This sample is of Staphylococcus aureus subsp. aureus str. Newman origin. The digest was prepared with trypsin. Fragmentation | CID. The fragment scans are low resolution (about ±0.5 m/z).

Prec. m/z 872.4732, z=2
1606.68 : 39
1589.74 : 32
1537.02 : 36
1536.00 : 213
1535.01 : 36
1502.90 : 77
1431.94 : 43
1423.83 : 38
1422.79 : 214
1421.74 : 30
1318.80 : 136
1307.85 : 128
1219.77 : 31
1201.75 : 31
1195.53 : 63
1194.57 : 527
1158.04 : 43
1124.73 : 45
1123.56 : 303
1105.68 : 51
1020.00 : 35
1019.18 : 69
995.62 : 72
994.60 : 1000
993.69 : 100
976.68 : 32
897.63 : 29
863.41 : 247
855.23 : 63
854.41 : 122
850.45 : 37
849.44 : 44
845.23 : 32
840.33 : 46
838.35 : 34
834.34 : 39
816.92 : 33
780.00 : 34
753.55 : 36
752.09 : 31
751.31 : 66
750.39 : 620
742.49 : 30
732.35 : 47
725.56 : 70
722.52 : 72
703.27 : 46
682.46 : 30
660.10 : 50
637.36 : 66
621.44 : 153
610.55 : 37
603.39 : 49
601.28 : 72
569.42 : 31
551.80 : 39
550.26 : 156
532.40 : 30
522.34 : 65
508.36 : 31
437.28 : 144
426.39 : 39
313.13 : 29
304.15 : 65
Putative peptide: HAIDIAEPGDTVVLASK[Label:13C(6)15N(2)]
Confidence: 99%
Other contenders: none in contention
Modified residues: a heavy SILAC label on K17
Formula: C70[13C]6H126N18[15N]2O26
Monoisotopic mass: 1742.9294 Da
Precursor error: +1.4 ppm
Share of listed intensity explained: 79%
Backbone bonds with an ion: 12 of 16
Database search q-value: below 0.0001
Source protein: UDP-N-acetylmuramoyl-L-alanyl-D-glutamate--L-lysine ligase (murE, P65479)
Organism: Staphylococcus aureus
Order taken from the database: H1-A2, G9-D10, T11-V12, S16-K17
Peak annotations: 313.13 is y3, 426.39 is y4, 725.56 is y7, 897.63 is y9, 994.60 is y10, 1123.56 is y11, 1194.57 is y12, 1307.85 is y13, 1422.79 is y14, 1536.00 is y15, 437.28 is b4, 550.26 is b5, 621.44 is b6, 750.39 is b7, 1219.77 is b12, 1318.80 is b13, 1431.94 is b14, 1502.90 is b15, 508.36 is y5-NH3, 976.68 is y10-H2O, 1105.68 is y11-H2O, 304.15 is b3-H2O, 532.40 is b5-H2O, 603.39 is b6-H2O, 732.35 is b7-H2O, 1201.75 is b12-H2O, 522.34 is a5, 722.52 is a7, 863.41 is p-H2O^2, 751.31 is b7+i, 995.62 is y10+i, 1124.73 is y11+i, 1195.53 is y12+i, 1423.83 is y14+i, 1537.02 is y15+i